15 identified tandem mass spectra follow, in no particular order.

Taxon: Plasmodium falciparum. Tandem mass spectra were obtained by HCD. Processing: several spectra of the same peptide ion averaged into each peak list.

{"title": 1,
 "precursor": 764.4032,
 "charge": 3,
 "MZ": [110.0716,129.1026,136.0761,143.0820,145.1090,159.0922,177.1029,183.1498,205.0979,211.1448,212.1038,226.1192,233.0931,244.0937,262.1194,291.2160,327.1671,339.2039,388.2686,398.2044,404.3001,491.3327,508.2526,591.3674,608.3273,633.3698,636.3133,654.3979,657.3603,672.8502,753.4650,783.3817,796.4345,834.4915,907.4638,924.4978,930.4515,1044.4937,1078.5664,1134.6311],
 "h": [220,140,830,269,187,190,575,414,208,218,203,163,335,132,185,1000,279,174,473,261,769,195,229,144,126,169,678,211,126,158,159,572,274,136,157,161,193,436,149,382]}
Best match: (+144.10)-SFEQFFNIPIQYNDLK(+144.10) (99%)
Molecular formula: C103[13C]6H159N23[15N]2O29
What each peak is: 291.2160 [y1] | 136.0761 [imm Y] | 404.3001 [y2] | 636.3133 [b4] | 783.3817 [b5] | 1044.4937 [b7] | 183.1498 [IP-CO internal] | 1134.6311 [y8] | 796.4345 [y5] | 508.2526 [b3] | 211.1448 [IP internal] | 930.4515 [b6] | 145.1090 [cleaved tag] | 262.1194 [FN internal] | 339.2039 [PIQ internal] | 633.3698 [y4] | 924.4978 [y6] | 907.4638 [y6-NH3]

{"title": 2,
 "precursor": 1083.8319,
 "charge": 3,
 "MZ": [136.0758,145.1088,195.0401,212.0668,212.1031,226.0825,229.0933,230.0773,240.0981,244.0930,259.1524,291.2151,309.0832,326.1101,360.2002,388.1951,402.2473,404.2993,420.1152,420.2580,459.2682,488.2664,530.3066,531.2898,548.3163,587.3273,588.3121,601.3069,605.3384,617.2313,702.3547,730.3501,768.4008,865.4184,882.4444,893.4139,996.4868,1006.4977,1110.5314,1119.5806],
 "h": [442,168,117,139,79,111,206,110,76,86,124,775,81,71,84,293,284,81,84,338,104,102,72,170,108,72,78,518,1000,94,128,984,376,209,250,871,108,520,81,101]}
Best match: (+144.10)-NEVNEYLLENNNYEQENNNYGQEK(+144.10) (99%)
Molecular formula: C132[13C]6H205N37[15N]2O52
What each peak is: 605.3384 [y4] | 730.3501 [b5] | 893.4139 [b6] | 291.2151 [y1] | 1006.4977 [b7] | 601.3069 [b4] | 136.0758 [imm Y] | 768.4008 [y5] | 420.2580 [y2] | 388.1951 [b2] | 402.2473 [y2-H2O] | 882.4444 [y6] | 865.4184 [y6-NH3] | 229.0933 [NN internal] | 531.2898 [y3-NH3] | 145.1088 [cleaved tag] | 702.3547 [a5] | 259.1524 [b1] | 226.0825 [NE-H2O internal] | 548.3163 [y3] | 996.4868 [y7] | 459.2682 [a3] | 1119.5806 [b8] | 244.0930 [NE internal] | 360.2002 [a2] | 1110.5314 [y8] | 588.3121 [y4-NH3] | 530.3066 [y3-H2O] | 587.3273 [y4-H2O]

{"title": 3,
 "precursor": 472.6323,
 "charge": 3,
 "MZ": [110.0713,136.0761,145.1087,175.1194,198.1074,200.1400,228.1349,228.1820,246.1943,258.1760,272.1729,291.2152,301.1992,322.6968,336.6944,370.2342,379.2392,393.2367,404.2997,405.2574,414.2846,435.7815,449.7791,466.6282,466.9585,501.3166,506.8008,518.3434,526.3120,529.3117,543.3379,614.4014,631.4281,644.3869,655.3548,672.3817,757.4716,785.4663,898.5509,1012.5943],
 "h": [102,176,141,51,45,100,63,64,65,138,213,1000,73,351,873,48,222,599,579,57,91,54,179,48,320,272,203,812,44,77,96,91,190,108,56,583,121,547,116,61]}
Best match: (+144.10)-RLEELLNLK(+144.10) (99%)
Molecular formula: C58[13C]6H114N16[15N]2O17
What each peak is: 291.2152 [y1] | 336.6944 [b4++] | 518.3434 [y3] | 393.2367 [b5++] | 672.3817 [b4] | 404.2997 [y2] | 785.4663 [b5] | 466.9585 [prec-NH3+++] | 501.3166 [y3-NH3] | 272.1729 [b3++] | 506.8008 [b7++] | 631.4281 [y4] | 449.7791 [b6++] | 145.1087 [cleaved tag] | 757.4716 [a5] | 898.5509 [b6] | 644.3869 [a4] | 200.1400 [LN-CO internal] | 543.3379 [b3] | 614.4014 [y4-NH3] | 228.1349 [LN internal] | 1012.5943 [b7] | 655.3548 [b4-NH3] | 466.6282 [prec-H2O+++] | 526.3120 [b3-NH3]

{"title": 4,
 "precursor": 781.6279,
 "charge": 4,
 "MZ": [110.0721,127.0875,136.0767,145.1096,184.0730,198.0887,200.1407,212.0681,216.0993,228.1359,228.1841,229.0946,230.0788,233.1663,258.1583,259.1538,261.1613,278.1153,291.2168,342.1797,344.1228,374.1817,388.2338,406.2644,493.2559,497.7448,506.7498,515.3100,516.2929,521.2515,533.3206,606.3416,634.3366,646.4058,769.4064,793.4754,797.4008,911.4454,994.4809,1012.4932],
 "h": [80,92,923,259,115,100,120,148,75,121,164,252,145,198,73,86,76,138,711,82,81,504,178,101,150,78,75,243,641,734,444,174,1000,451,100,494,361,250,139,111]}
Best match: (+144.10)-NDFLYNTYNNINNDEDNIFIQNK(+144.10) (99%)
Molecular formula: C132[13C]6H203N35[15N]2O46
What each peak is: 634.3366 [b4] | 136.0767 [imm Y] | 521.2515 [b3] | 291.2168 [y1] | 516.2929 [y3-NH3] | 374.1817 [b2] | 793.4754 [y5] | 646.4058 [y4] | 533.3206 [y3] | 797.4008 [b5] | 145.1096 [cleaved tag] | 229.0946 [NN internal] | 911.4454 [b6] | 515.3100 [y3-H2O] | 233.1663 [FL-CO internal] | 388.2338 [y2-NH3] | 606.3416 [a4] | 493.2559 [a3] | 230.0788 [ND internal] | 994.4809 [b7-H2O] | 278.1153 [YN internal] | 228.1359 [NI internal] | 200.1407 [NI-CO internal] | 1012.4932 [b7] | 198.0887 [NT-H2O internal] | 769.4064 [a5] | 259.1538 [b1] | 342.1797 [NNI internal] | 344.1228 [NND internal] | 261.1613 [FL internal] | 216.0993 [NT internal]

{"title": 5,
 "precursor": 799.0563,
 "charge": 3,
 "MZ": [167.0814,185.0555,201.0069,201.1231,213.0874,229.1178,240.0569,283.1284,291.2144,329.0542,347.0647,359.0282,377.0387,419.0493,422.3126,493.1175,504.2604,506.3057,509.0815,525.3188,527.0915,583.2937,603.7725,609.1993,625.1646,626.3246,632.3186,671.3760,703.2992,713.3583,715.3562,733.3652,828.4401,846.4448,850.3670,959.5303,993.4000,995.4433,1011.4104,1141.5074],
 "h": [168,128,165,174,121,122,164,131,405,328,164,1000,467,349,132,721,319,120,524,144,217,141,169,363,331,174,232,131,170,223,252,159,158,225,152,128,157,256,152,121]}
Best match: (+144.10)-NADEEFLNELYSLSGYDK(+144.10) (90%)
Molecular formula: C101[13C]6H159N23[15N]2O37
Species: Plasmodium falciparum
What each peak is: 291.2144 [y1] | 713.3583 [y5] | 626.3246 [y4] | 703.2992 [b5] | 850.3670 [b6]

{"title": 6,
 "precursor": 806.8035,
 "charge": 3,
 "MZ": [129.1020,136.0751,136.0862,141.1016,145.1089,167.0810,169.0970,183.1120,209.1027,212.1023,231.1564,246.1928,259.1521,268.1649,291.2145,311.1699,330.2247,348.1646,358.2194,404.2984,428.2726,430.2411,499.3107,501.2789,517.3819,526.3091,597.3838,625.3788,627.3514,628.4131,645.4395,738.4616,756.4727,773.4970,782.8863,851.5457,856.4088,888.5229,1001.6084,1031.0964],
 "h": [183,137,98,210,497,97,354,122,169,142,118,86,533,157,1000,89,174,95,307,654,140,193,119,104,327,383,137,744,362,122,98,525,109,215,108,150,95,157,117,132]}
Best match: (+144.10)-NVPAVLLNTVHDLDQQILK(+144.10) (99%)
Molecular formula: C103[13C]6H184N28[15N]2O31
Species: Plasmodium falciparum
What each peak is: 291.2145 [y1] | 625.3788 [b5] | 404.2984 [y2] | 259.1521 [b1] | 738.4616 [b6] | 145.1089 [cleaved tag] | 526.3091 [b4] | 627.3514 [y9++] | 169.0970 [PA internal] | 517.3819 [y3] | 358.2194 [b2] | 773.4970 [y5] | 141.1016 [PA-CO internal] | 330.2247 [a2] | 888.5229 [y6] | 268.1649 [VPA internal] | 851.5457 [b7] | 597.3838 [a5] | 1031.0964 [y17++] | 628.4131 [y4-NH3] | 231.1564 [a1] | 1001.6084 [y7] | 756.4727 [y5-NH3] | 645.4395 [y4]

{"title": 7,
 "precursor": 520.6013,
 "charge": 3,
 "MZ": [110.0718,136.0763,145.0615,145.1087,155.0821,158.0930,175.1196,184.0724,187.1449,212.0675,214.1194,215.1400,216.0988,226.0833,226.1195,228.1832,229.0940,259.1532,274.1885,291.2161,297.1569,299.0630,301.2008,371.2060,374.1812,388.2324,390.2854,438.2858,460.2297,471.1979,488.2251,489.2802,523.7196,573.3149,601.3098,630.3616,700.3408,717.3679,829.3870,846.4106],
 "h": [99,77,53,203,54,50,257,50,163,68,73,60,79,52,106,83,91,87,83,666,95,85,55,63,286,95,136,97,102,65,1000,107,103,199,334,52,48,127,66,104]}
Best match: (+144.10)-NDNILENNTNVR (99%)
Molecular formula: C60[13C]3H106N21[15N]O24
What each peak is: 488.2251 [b3] | 601.3098 [b4] | 374.1812 [b2] | 175.1196 [y1] | 145.1087 [cleaved tag] | 573.3149 [a4] | 717.3679 [y6] | 489.2802 [y4] | 846.4106 [y7] | 460.2297 [a3] | 388.2324 [y3] | 229.0940 [NN internal] | 259.1532 [b1] | 274.1885 [y2] | 216.0988 [NT internal] | 214.1194 [NV internal] | 829.3870 [y7-NH3] | 471.1979 [b3-NH3] | 371.2060 [y3-NH3] | 158.0930 [y1-NH3] | 700.3408 [y6-NH3]

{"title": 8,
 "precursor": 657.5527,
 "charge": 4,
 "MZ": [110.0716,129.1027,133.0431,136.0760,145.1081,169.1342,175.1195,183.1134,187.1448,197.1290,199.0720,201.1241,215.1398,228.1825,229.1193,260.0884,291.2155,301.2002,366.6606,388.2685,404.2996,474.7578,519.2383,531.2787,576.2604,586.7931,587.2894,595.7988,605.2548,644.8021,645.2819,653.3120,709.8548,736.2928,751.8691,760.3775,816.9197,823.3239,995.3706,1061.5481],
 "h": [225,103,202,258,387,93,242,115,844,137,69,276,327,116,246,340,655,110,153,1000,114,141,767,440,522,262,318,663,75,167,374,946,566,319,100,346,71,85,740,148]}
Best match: (+144.10)-MQDGC(+57.02)SGDLTLDENGWC(+57.02)RPK(+144.10) (99%)
Molecular formula: C102[13C]6H171N31[15N]2O37S3
Species: Plasmodium falciparum
What each peak is: 388.2685 [y2] | 653.3120 [y9++] | 187.1448 [LT-CO internal] | 519.2383 [b3] | 995.3706 [b8] | 595.7988 [y8++] | 291.2155 [y1] | 709.8548 [y10++] | 576.2604 [b4] | 531.2787 [y7++] | 145.1081 [cleaved tag] | 760.3775 [y11++] | 260.0884 [SGD internal] | 215.1398 [LT internal] | 736.2928 [b5] | 587.2894 [y8-NH3++] | 201.1241 [DL-CO internal] | 586.7931 [y8-H2O++] | 229.1193 [DL internal] | 133.0431 [imm C(cam)] | 644.8021 [y9-NH3++] | 1061.5481 [y7] | 197.1290 [LT-H2O internal] | 751.8691 [y11-NH3++] | 823.3239 [b6] | 816.9197 [y12++]

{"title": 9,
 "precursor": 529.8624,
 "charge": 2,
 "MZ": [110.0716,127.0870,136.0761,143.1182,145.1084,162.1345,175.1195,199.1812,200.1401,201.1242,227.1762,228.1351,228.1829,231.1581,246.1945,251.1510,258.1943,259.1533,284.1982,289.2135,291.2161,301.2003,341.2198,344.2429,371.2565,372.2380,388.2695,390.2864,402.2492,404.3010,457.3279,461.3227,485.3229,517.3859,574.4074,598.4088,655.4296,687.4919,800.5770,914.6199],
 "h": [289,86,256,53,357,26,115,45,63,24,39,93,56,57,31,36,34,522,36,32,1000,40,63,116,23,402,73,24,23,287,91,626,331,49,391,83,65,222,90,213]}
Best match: (+144.10)-NILIGIK(+144.10) (99%)
Molecular formula: C44[13C]6H91N11[15N]2O11
What each peak is: 291.2161 [y1] | 461.3227 [y3] | 259.1533 [b1] | 372.2380 [b2] | 574.4074 [y4] | 145.1084 [cleaved tag] | 485.3229 [b3] | 404.3010 [y2] | 687.4919 [y5] | 457.3279 [a3] | 800.5770 [y6] | 598.4088 [b4] | 655.4296 [b5] | 231.1581 [a1] | 199.1812 [IL-CO internal] | 227.1762 [IL internal] | 284.1982 [LIG internal]

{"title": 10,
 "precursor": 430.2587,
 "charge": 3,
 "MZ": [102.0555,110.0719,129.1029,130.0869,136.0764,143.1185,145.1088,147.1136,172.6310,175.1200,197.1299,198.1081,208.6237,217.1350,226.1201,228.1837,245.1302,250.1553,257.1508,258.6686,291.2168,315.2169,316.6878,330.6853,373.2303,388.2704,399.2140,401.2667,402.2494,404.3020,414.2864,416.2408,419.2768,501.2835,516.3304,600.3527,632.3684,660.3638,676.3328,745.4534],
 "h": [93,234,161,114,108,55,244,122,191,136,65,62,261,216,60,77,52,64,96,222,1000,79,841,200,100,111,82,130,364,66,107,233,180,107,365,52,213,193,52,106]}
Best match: (+144.10)-RDPFLPQK(+144.10) (99%)
Molecular formula: C54[13C]6H97N15[15N]2O14
What each peak is: 291.2168 [y1] | 516.3304 [y3] | 402.2494 [y2-NH3] | 208.6237 [b2++] | 145.1088 [cleaved tag] | 416.2408 [b2] | 258.6686 [y3++] | 217.1350 [PF-CO internal] | 632.3684 [a4] | 330.6853 [b4++] | 660.3638 [b4] | 419.2768 [y2] | 401.2667 [y2-H2O] | 257.1508 [b3++] | 399.2140 [b2-NH3] | 250.1553 [y3-NH3++] | 226.1201 [PQ internal] | 245.1302 [PF internal]

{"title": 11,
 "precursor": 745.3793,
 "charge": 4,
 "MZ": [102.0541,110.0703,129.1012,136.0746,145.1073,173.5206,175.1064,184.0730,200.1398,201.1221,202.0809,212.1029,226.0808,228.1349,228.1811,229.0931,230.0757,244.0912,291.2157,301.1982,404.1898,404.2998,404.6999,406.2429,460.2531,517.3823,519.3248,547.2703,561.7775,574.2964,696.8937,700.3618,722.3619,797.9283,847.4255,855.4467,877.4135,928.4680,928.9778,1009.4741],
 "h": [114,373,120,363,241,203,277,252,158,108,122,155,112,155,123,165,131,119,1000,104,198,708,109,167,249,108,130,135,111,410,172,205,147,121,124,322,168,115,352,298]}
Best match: (+144.10)-SLDNFSSNLFDSDK(+144.10)ESESGNIIK(+144.10) (90%)
Molecular formula: C120[13C]9H204N31[15N]3O46
Species: Plasmodium falciparum
What each peak is: 291.2157 [y1] | 404.2998 [y2] | 574.2964 [b4] | 928.9778 [y14++] | 855.4467 [y13++] | 1009.4741 [b8] | 184.0730 [SN-H2O internal] | 460.2531 [b3] | 145.1073 [cleaved tag] | 696.8937 [y10++] | 877.4135 [b7-H2O] | 200.1398 [NL-CO internal] | 228.1349 [NL internal] | 230.0757 [DN internal] | 202.0809 [SN internal] | 797.9283 [y12++] | 102.0541 [imm E] | 517.3823 [y3]

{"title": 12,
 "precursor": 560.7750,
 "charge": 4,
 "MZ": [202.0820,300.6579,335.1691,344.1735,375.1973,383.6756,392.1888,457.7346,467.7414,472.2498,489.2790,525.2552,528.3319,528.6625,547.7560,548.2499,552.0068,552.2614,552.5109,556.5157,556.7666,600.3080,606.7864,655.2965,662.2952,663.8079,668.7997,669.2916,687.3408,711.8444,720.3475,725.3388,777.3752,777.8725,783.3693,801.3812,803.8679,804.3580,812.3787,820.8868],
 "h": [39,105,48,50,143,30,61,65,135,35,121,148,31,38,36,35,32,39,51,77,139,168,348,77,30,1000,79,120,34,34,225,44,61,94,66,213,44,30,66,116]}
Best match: (+144.10)-TEPQSNINYDK(+144.10)DNNSGR (99%)
Molecular formula: C86[13C]6H146N28[15N]2O35
What each peak is: 663.8079 [y10++] | 606.7864 [y9++] | 720.3475 [y11++] | 801.3812 [b6] | 600.3080 [b4] | 525.2552 [y8++] | 375.1973 [b2] | 556.7666 [prec-NH3++++ M+1] | 467.7414 [y7++] | 820.8868 [y13++] | 777.8725 [y12++ M+1] | 655.2965 [y10-NH3++] | 556.5157 [prec-NH3++++] | 812.3787 [y13-NH3++] | 783.3693 [b6-H2O] | 777.3752 [y12++] | 202.0820 [SN internal] | 472.2498 [b3] | 687.3408 [b5]

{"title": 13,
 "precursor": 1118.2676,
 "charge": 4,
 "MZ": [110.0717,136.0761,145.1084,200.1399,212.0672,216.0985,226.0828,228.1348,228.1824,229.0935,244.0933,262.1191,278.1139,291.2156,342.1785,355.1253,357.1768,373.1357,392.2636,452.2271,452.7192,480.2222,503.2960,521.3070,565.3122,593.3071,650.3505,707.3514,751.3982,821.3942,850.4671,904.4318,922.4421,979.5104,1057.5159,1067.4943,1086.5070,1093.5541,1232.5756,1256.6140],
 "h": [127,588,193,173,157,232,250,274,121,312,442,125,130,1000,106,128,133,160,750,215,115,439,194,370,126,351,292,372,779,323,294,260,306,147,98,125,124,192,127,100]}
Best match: (+144.10)-NGYLNNTYFNEENNNLNIENEINNTNYNEVTEETK(+144.10) (90%)
Molecular formula: C184[13C]6H285N51[15N]2O72
What each peak is: 291.2156 [y1] | 751.3982 [y5] | 392.2636 [y2] | 136.0761 [imm Y] | 244.0933 [NE internal] | 521.3070 [y3] | 229.0935 [NN internal] | 850.4671 [y6] | 650.3505 [y4] | 228.1348 [LN internal] | 904.4318 [b7-NH3] | 226.0828 [NE-H2O internal] | 216.0985 [NT internal] | 503.2960 [y3-H2O] | 145.1084 [cleaved tag] | 1093.5541 [y8] | 200.1399 [LN-CO internal] | 373.1357 [NEE internal] | 979.5104 [y7] | 357.1768 [NIE internal] | 278.1139 [NY internal] | 355.1253 [NEE-H2O internal] | 262.1191 [FN internal] | 1067.4943 [b8-NH3] | 342.1785 [LNN internal] | 1256.6140 [y9]

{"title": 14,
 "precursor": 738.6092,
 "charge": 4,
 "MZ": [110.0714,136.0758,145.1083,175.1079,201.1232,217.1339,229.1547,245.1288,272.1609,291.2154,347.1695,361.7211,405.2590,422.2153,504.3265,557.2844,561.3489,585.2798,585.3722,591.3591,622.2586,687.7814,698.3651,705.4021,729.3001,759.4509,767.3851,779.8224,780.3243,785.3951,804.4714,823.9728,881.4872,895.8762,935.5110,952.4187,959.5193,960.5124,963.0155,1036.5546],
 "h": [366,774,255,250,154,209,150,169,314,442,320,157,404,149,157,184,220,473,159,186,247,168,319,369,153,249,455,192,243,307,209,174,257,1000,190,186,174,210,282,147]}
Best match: (+144.10)-SDPSSNHMNEMTTVDLIMVNSVNK(+144.10) (99%)
Molecular formula: C116[13C]6H203N33[15N]2O43S3
What each peak is: 895.8762 [b15++] | 291.2154 [y1] | 405.2590 [y2] | 705.4021 [y5] | 110.0714 [imm H] | 347.1695 [b2] | 145.1083 [cleaved tag] | 622.2586 [b10++] | 780.3243 [b13-H2O++ M+1] | 804.4714 [y6] | 217.1339 [IM-CO internal] | 779.8224 [b13-H2O++] | 935.5110 [y7] | 952.4187 [b16++] | 591.3591 [y4] | 245.1288 [IM internal] | 687.7814 [b11++] | 504.3265 [y3] | 201.1232 [TV internal] | 729.3001 [b12-H2O++]

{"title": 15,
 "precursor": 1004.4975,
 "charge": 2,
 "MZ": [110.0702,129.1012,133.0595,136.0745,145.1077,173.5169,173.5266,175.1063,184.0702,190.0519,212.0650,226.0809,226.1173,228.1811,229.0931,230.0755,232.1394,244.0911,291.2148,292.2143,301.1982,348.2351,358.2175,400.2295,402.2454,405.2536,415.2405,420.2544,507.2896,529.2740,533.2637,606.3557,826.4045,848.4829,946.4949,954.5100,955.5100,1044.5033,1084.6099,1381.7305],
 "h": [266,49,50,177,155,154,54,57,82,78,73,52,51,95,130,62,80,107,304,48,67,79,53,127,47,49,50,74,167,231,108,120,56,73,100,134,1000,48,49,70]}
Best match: (+144.10)-SVS(+79.97)EPAEHVEIVSEK(+144.10) (95%)
Molecular formula: C78[13C]6H139N20[15N]2O32P
What each peak is: 955.5100 [prec-H3PO4++] | 291.2148 [y1] | 110.0702 [imm H] | 529.2740 [b4-H3PO4] | 507.2896 [y3] | 145.1077 [cleaved tag] | 400.2295 [b3-H3PO4] | 606.3557 [y4] | 232.1394 [b1] | 420.2544 [y2] | 848.4829 [y6] | 1381.7305 [y11] | 826.4045 [b7-H3PO4] | 1084.6099 [y8] | 292.2143 [y1 M+1] | 402.2454 [y2-H2O]